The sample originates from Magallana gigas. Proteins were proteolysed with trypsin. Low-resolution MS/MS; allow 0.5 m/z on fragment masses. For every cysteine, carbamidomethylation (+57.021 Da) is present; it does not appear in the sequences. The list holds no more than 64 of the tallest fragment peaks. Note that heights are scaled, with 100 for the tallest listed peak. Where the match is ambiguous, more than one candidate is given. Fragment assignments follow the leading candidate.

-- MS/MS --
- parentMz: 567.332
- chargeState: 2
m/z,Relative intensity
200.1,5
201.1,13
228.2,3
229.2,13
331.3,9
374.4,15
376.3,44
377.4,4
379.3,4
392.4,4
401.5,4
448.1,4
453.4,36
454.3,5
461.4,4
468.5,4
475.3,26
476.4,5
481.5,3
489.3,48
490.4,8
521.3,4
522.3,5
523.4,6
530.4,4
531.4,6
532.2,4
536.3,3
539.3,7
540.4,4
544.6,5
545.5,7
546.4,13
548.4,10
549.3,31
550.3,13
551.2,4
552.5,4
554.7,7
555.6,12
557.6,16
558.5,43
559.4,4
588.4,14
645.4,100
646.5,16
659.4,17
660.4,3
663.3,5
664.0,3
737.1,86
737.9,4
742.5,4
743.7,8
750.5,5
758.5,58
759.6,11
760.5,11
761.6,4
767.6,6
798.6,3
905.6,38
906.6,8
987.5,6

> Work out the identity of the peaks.
201.1 = a2; 229.2 = b2; 374.4 = y3; 376.3 = b3; 377.4 = b3 isotope; 453.4 = y8^2+; 461.4 = a4; 475.3 = y4; 476.4 = y4 isotope; 489.3 = b4; 490.4 = b4 isotope; 546.4 = b5; 558.5 = precursor-18^2+; 588.4 = y5; 645.4 = y6; 646.5 = y6 isotope; 659.4 = b6; 660.4 = b6 isotope; 742.5 = b7-18; 758.5 = y7; 759.6 = y7 isotope; 760.5 = b7; 761.6 = b7 isotope; 905.6 = y8; 906.6 = y8 isotope; 987.5 = b9

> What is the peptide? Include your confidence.
DLFLGLTNLK
Chance of being right: 0.99

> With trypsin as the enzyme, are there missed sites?
Missed sites: 0.